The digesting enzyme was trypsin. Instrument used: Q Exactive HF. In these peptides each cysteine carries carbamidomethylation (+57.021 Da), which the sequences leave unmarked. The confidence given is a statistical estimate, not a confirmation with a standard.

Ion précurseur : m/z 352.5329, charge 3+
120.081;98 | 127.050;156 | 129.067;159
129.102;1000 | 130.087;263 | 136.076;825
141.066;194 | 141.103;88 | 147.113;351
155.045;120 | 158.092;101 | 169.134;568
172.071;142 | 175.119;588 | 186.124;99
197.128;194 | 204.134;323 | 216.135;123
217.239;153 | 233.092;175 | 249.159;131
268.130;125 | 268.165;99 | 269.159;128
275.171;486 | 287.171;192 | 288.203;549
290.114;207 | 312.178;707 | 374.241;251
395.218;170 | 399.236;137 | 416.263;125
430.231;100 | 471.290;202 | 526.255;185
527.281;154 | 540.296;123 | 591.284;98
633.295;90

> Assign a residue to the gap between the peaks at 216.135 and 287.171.
The spacing comes out at 71.036. That corresponds to alanine (A), residue mass 71.037.

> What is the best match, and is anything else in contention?
SKAPNSPVAGK
Chance of being right: 99%

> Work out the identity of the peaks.
129.102 y1-H2O
130.087 y1-NH3
147.113 y1
186.124 y2-H2O
204.134 y2
216.135 b2
268.165 int PVA
269.159 b3-H2O
275.171 y3
287.171 b3
374.241 y4
471.290 y5

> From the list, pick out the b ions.
b2 and b3.

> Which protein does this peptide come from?
Phosphate acetyltransferase (pta, B4EZE0, Proteus mirabilis), residues 636 to 646.